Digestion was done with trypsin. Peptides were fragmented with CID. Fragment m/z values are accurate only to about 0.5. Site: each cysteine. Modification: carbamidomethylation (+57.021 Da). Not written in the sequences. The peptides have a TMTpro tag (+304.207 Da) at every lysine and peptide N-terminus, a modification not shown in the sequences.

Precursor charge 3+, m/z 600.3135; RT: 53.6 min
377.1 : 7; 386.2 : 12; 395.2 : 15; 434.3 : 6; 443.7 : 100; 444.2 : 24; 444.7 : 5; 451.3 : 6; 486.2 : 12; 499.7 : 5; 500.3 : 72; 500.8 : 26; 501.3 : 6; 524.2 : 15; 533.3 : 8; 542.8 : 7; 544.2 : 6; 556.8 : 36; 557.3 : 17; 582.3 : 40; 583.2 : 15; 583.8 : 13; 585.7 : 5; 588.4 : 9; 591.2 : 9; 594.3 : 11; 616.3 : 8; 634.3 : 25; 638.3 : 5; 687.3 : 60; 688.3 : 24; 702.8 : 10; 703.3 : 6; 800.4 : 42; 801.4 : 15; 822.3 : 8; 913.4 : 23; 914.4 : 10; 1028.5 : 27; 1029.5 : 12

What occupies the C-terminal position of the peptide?
R, arginine.

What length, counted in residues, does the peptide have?
12 residues long.

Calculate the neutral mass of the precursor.
In daltons, 1797.919, from (m/z − 1.00728) × 3.

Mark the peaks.
y3+ +GYR at 395.2, y4+ +E at 524.2, y5+ +Y at 687.3, y6+ +L at 800.4, y7+ +L at 913.4, y8+ +D at 1028.5, b1+ +E at 434.3, b2+ +V at 533.3, b3+ +T at 634.3, b4++ +H at 386.2, b5++ +D at 443.7, b6++ +L at 500.3, b7++ +L at 556.8, b8++ +Y at 638.3, b9++ +E at 702.8, b3-H2O+ at 616.3, precursor-H2O+++ at 594.3, y5+ iso1 at 688.3, y6+ iso1 at 801.4, y7+ iso1 at 914.4, y8+ iso1 at 1029.5

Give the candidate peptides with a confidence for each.
#1 EVTHDLLYEGYR, 0.99

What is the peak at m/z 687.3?
m/z 687.3 is labelled y5+, which refers to the last 5 residues (YEGYR), charge 1+.

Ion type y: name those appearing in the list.
y3, y4, y5, y6, y7 and y8.